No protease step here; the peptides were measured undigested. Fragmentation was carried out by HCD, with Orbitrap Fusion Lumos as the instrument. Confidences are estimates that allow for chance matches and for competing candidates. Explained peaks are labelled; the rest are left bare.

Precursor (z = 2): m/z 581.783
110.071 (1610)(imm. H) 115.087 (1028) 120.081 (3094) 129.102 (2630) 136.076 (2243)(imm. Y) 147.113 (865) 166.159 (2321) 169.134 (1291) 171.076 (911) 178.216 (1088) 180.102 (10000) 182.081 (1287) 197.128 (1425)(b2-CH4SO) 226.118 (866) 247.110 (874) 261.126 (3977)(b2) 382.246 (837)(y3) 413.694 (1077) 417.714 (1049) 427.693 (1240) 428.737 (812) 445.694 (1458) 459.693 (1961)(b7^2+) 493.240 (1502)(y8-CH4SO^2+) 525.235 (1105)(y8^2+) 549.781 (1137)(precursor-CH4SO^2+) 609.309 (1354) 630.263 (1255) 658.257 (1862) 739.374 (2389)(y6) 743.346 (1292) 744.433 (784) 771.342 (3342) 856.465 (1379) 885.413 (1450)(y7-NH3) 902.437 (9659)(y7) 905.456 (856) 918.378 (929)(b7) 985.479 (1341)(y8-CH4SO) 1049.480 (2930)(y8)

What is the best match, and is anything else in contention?
IM[Oxidation]YDQNHLL (very high, 99%)

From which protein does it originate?
RNA polymerase-associated protein CTR9 homolog (CTR9, Q6PD62), residues 124 to 132.

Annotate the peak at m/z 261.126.
Ion b2 is the peak at m/z 261.126: the first 2 residues (IM), charge 1+.

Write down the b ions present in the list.
b2 and b7.